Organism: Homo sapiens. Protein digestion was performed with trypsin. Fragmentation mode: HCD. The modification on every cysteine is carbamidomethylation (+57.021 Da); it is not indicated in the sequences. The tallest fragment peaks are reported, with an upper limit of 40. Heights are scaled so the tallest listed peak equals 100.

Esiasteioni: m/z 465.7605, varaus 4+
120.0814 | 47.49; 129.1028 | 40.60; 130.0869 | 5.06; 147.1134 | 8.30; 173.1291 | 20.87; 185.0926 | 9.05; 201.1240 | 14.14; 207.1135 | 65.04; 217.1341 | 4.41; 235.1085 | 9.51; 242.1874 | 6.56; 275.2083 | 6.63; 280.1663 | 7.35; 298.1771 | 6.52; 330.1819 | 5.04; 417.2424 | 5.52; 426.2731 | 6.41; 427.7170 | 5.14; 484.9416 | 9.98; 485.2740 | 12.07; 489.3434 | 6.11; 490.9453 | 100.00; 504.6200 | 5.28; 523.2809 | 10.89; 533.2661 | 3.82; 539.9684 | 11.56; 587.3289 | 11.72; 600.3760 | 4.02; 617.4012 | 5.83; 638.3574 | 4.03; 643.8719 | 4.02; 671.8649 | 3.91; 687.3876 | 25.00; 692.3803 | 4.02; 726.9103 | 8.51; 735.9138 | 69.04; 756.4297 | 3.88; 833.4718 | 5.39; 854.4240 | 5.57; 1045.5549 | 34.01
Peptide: [+42.0106]-LSFPSIKPDTDQTLKK (secure, 99%)
Modifications: acetylation on the N-terminus; Intensity explained: 90%; Source protein: Zinc finger protein ubi-d4 (DPF2, Q92785); Protein positions: 93-108; Taxon: Homo sapiens; Order not fixed by the main ion series: L1-S2, P8-D9, T10-D11, T13-L14
Identified fragments: 490.9453 (y(13)^3); 735.9138 (y(13)^2); 207.1135 (internal SF-28); 120.0814 (immonium F); 129.1028 (y(1)-18); 1045.5549 (y(9)); 687.3876 (y(12)^2); 173.1291 (internal SI-28); 201.1240 (internal SI); 587.3289 (y(10)^2); 539.9684 (y(14)^3); 523.2809 (y(9)^2); 235.1085 (internal SF); 185.0926 (internal PS); 726.9103 (y(13)-18^2); 147.1134 (y(1)); 280.1663 (internal PSI-18); 275.2083 (y(2)); 242.1874 (internal IK); 298.1771 (internal PSI); 426.2731 (internal PSIK); 489.3434 (y(4)); 617.4012 (y(5)); 417.2424 (y(7)^2); 833.4718 (y(7)); 130.0869 (y(1)-17); 638.3574 (internal PSIKPD); 600.3760 (y(5)-17); 643.8719 (y(11)^2)